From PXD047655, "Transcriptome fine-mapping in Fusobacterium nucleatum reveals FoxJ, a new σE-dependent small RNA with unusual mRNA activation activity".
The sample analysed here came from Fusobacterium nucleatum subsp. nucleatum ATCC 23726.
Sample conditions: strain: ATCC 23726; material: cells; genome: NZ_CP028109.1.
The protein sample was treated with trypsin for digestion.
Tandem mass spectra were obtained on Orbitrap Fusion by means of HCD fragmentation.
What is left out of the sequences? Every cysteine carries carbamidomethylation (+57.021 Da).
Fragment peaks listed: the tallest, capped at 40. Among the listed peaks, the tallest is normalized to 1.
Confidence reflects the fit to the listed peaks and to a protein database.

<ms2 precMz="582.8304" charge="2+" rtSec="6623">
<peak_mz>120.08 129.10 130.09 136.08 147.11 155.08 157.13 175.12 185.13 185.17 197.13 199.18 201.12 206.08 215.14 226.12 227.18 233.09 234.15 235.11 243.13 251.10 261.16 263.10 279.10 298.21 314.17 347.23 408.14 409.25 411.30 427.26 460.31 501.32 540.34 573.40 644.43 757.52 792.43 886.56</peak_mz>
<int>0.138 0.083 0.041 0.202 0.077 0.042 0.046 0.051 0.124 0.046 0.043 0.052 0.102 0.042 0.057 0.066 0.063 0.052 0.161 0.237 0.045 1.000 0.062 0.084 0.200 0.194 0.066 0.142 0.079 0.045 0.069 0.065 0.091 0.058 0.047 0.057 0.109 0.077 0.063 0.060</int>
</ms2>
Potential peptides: {"DYELALLLSK": 0.99}
Modifications: none | Calculated monoisotopic mass: 1163.6438 Da | Matched intensity: 75% | Bonds covered: 8 of 9 | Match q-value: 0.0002 | Measured neutral mass: 1163.646 Da | Residues the ladder does not order: D1-Y2
Peak annotations:
| m/z | ion |
|---|---|
| 129.10 | y1-H2O |
| 130.09 | y1-NH3 |
| 136.08 | Imm-Y |
| 147.11 | y1 |
| 157.13 | internal LA-CO |
| 185.13 | internal LA |
| 199.18 | internal LL-CO |
| 201.12 | internal LS |
| 215.14 | internal EL-CO |
| 227.18 | internal LL |
| 234.15 | y2 |
| 243.13 | internal EL |
| 251.10 | a2 |
| 279.10 | b2 |
| 298.21 | internal LAL |
| 314.17 | internal ELA |
| 347.23 | y3 |
| 408.14 | b3 |
| 411.30 | internal LALL |
| 427.26 | internal ELAL |
| 460.31 | y4 |
| 573.40 | y5 |
| 644.43 | y6 |
| 757.52 | y7 |
| 886.56 | y8 |